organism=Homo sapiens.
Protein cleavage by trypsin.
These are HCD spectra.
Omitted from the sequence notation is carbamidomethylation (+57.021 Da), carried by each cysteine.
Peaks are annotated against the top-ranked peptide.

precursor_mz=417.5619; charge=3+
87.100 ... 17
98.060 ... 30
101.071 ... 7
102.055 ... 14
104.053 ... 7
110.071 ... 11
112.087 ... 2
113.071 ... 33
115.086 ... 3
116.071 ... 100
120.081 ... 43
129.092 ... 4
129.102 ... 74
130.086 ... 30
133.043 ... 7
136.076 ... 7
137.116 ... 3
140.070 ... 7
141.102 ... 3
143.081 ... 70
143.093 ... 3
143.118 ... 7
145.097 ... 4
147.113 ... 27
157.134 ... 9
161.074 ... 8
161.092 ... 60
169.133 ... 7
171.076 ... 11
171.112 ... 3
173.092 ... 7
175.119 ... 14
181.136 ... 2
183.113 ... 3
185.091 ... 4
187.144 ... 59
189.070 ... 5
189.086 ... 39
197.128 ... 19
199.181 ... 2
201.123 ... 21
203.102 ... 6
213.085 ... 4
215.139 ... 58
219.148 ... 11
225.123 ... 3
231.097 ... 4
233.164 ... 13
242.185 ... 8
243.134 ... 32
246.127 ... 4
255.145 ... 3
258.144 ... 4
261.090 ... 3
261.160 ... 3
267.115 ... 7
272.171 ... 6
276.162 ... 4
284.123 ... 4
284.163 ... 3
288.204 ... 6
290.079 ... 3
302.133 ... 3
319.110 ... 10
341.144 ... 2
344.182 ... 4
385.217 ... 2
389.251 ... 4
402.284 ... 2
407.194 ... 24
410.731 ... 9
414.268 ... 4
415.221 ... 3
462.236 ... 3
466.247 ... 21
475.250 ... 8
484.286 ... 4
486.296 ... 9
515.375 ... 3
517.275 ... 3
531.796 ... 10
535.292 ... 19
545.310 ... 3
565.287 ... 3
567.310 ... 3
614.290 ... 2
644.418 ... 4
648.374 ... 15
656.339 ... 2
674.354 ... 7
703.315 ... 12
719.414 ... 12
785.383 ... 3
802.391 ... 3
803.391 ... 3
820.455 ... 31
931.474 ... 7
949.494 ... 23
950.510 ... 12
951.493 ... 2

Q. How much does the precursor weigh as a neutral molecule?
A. In daltons, 1249.664, from (m/z − 1.00728) × 3.

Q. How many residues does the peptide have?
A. Length: 11 residues.

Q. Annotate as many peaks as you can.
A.
- 147.113: y1
- 407.194: y3
- 535.292: y4
- 648.374: y5
- 719.414: y6
- 820.455: y7
- 410.731: y7²⁺
- 949.494: y8
- 475.250: y8²⁺
- 531.796: y9²⁺
- 189.086: b2
- 129.102: y1-H2O
- 130.086: y1-NH3
- 258.144: y2-H2O
- 517.275: y4-H2O
- 931.474: y8-H2O
- 466.247: y8-H2O²⁺
- 171.076: b2-H2O
- 284.163: b3-H2O
- 161.092: a2
- 284.123: int ETA-H2O
- 302.133: int ETA
- 344.182: int TIE
- 414.268: int TALK
- 102.055: imm. E
- 104.053: imm. M

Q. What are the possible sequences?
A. STIETALKMEK (prob. 0.99)

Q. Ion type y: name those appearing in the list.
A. y1, y3, y4, y5, y6, y7, y8 and y9.